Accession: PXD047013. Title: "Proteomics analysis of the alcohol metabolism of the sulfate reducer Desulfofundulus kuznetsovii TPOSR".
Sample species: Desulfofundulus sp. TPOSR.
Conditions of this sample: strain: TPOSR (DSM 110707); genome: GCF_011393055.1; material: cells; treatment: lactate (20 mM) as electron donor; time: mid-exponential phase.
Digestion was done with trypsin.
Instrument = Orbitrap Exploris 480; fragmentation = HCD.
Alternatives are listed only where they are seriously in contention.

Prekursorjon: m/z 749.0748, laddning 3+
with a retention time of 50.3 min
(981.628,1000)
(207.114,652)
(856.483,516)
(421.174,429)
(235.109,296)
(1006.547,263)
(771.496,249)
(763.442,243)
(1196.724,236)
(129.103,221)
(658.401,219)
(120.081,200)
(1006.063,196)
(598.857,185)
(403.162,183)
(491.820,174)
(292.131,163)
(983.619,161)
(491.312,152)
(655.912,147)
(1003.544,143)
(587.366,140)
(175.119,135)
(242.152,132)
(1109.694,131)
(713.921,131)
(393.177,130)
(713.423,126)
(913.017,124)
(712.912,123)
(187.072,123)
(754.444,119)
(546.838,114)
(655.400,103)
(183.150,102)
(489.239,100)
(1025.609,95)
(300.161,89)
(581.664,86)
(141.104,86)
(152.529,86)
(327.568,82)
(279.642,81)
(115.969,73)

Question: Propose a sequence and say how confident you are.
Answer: SFGEIWTDLSQPILAGLKNR, 99%

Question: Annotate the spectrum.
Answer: 120.081 (imm(F)) | 175.119 (y1) | 187.072 (int GE) | 207.114 (a2) | 235.109 (b2) | 242.152 (int LAG) | 292.131 (b3) | 393.177 (a4) | 403.162 (b4-H2O) | 421.174 (b4) | 491.312 (y9²⁺) | 546.838 (y10-NH3²⁺) | 587.366 (y5) | 598.857 (y11²⁺) | 655.400 (y12²⁺) | 658.401 (y6) | 712.912 (y13²⁺) | 754.444 (y7-NH3) | 763.442 (y14²⁺) | 771.496 (y7) | 856.483 (y15²⁺) | 913.017 (y16²⁺) | 981.628 (y9) | 1006.063 (y18²⁺) | 1109.694 (y10) | 1196.724 (y11)

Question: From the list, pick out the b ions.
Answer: b2, b3 and b4.